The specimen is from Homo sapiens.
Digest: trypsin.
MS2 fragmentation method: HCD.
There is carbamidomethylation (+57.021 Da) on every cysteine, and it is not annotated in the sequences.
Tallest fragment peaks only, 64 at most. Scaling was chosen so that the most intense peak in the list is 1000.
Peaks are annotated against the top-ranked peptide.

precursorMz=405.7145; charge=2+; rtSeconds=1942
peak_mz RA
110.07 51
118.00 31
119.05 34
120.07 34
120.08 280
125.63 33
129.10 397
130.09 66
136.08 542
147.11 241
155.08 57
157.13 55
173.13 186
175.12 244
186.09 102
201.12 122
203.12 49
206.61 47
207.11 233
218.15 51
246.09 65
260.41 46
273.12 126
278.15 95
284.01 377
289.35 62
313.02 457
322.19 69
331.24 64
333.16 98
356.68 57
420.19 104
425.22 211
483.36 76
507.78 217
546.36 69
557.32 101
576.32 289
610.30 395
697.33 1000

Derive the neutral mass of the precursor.
The calculation (m/z − 1.00728) × 2 returns 809.414 Da.

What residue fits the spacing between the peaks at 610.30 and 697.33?
The difference is 87.03, which corresponds to serine (S), residue mass 87.03.

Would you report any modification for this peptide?
The answer is no.

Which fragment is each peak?
147.11 = y1 +K, 278.15 = y2 +M, 425.22 = y3 +F, 610.30 = y5 +GQ, 697.33 = y6 +S, 201.12 = b2 +LS, 129.10 = y1-H2O, 130.09 = y1-NH3, 173.13 = a2, 273.12 = internal SGQ, 333.16 = internal GQF, 420.19 = internal SGQF, 120.08 = immonium F

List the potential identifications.
LSGQFMK
Confidence in the match: very high, 98%

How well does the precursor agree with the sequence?
The calculated m/z is 405.7126, so the error is +4.8 ppm.